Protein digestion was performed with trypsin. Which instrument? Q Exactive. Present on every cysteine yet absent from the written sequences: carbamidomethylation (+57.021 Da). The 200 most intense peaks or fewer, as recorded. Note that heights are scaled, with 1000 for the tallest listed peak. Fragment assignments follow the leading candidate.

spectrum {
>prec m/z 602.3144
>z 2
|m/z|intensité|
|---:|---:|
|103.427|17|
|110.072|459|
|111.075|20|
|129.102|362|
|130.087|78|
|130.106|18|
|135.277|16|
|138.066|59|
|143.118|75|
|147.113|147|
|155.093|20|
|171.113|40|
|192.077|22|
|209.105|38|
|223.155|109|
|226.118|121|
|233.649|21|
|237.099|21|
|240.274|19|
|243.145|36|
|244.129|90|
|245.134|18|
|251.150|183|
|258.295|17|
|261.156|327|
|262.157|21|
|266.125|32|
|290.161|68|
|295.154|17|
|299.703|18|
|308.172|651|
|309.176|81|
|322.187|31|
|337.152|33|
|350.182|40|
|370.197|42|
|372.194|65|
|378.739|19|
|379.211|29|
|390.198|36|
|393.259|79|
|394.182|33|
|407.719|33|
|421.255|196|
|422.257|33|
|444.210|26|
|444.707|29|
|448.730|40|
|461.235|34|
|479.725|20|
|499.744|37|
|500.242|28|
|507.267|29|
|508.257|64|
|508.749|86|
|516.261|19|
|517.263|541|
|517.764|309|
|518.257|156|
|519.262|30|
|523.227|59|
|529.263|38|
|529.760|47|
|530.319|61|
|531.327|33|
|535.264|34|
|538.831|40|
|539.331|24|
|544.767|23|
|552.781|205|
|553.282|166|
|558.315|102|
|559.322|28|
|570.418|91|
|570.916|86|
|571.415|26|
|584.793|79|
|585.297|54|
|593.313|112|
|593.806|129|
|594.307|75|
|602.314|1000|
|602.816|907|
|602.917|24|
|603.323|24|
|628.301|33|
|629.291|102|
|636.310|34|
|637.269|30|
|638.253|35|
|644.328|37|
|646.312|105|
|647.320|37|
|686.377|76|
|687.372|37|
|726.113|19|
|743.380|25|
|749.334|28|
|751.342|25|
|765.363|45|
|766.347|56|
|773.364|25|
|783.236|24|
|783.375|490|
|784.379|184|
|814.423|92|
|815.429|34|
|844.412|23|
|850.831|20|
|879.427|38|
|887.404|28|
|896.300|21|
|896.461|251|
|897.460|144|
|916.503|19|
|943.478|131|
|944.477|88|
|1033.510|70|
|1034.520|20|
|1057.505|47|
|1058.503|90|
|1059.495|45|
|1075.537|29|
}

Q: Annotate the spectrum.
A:
y1 +K 147.113
y2 +N 261.156
y3 +E 390.198
y4 +A 461.235
y5 +G 518.257
y6 +Q 646.312
y7 +H 783.375
y8 +L 896.461
y8²⁺ 448.730
y9 +H 1033.510
y9²⁺ 517.263
y10²⁺ +A 552.781
b2 +VA 171.113
b3 +H 308.172
b4 +L 421.255
b5 +H 558.315
b6 +Q 686.377
b8²⁺ +GA 407.719
b9 +E 943.478
b10²⁺ +N 529.263
y1-H2O 129.102
y1-NH3 130.087
y2-H2O 243.145
y2-NH3 244.129
y4-NH3 444.210
y6-H2O 628.301
y6-NH3 629.291
y7-H2O 765.363
y7-NH3 766.347
y8-NH3 879.427
y9-H2O²⁺ 508.257
y9-NH3²⁺ 508.749
b3-H2O 290.161
a2 143.118
a4 393.259
a5 530.319
parent-H2O²⁺ 593.313
parent-NH3²⁺ 593.806
parent²⁺ 602.314
int AH 209.105
int HL-CO 223.155
int HL 251.150
int HQ 266.125
int AHL 322.187
int LHQ 379.211
int HQGA 394.182
immonium H 110.072
immonium H 13C 111.075
y1-H2O 13C 130.106
y2-NH3 13C 245.134
y2 13C 262.157
b3 13C 309.176
b4 13C 422.257
y9²⁺ 13C 517.764
y5 13C 519.262
b10²⁺ 13C 529.760
a5 13C 531.327
y10²⁺ 13C 553.282
b5 13C 559.322
parent-NH3²⁺ 13C 594.307
parent²⁺ 13C 602.816
parent²⁺ 13C2 603.323
y6 13C 647.320
y7 13C 784.379
y8 13C 897.460
b9 13C 944.477
y9 13C 1034.520

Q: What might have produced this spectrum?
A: VAHLHQGAENK, 99%

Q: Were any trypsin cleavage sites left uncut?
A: No, none.

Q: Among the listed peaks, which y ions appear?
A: y1, y2, y3, y4, y5, y6, y7, y8, y9 and y10.

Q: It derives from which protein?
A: 3-deoxy-D-manno-octulosonate 8-phosphate phosphatase KdsC (BTH_I0490, Q2T1A2, Burkholderia thailandensis), residues 81 to 91.

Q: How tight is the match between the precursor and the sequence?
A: The theoretical m/z is 602.3151, which gives an error of -1.1 ppm.